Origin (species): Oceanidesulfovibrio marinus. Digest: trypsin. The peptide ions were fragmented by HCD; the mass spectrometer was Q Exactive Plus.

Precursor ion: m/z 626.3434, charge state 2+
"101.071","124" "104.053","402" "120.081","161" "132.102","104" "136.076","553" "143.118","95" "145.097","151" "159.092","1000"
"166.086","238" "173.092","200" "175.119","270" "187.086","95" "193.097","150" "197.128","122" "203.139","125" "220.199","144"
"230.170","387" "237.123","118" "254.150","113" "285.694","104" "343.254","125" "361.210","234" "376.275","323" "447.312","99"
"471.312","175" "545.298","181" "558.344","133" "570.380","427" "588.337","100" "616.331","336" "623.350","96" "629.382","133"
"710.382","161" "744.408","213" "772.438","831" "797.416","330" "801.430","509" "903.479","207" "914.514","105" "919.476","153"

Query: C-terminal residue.
F, that is, phenylalanine.

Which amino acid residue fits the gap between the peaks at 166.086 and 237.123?
Gap: 71.037 | Match: alanine (A) | Residue mass: 71.037

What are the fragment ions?
y(1) +F at 166.09 | y(2) +A at 237.12 | b(1) +[TMT6plex]-I at 343.25 | b(3) +AG at 471.31 | b(4) +S at 558.34 | b(5) +A at 629.38 | b(6) +D at 744.41 | b(7) +G at 801.43 | b(8) +I at 914.51 | immonium F at 120.08 | tag ion at 230.17

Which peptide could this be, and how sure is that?
[TMT6plex]-IAGSADGITAF (confidence 0.99)

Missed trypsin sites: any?
Zero.

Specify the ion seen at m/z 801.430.
Assignment for m/z 801.430: b(7), i.e. the first 7 residues (IAGSADG), charge 1+.

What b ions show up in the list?
b1, b3, b4, b5, b6, b7 and b8.